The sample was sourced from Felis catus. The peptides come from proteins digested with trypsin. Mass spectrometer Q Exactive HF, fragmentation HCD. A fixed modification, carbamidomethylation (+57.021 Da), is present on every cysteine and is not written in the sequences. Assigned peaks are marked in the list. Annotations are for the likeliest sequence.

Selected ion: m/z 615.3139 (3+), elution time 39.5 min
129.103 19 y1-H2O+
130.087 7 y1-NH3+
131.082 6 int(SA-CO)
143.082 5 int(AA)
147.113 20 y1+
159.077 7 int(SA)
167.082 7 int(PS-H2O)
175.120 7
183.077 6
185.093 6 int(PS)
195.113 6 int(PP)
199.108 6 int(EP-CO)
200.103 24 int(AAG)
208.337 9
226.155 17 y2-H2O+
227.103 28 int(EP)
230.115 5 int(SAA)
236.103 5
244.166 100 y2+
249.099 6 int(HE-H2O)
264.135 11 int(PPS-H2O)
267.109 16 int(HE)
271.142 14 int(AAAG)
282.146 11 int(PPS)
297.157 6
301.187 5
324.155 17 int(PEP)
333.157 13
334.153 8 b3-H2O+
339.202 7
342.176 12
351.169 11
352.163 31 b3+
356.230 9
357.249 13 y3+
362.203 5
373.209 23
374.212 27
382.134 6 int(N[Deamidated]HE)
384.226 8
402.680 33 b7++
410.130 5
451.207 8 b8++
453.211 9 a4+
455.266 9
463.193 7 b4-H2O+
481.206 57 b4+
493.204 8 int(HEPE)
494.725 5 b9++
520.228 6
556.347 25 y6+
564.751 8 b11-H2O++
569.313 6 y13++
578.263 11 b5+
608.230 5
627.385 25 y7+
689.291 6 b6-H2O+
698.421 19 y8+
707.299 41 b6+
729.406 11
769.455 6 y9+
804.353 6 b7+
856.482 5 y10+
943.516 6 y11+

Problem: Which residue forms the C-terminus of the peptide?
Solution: The residue is lysine (K).

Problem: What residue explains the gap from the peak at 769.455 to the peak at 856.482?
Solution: The match is serine (S): gap 87.027, residue mass 87.032.

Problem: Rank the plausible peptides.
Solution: VN[Deamidated]HEPEPPSSAAAGAALPK
Reliability: good
Lower-ranked matches: none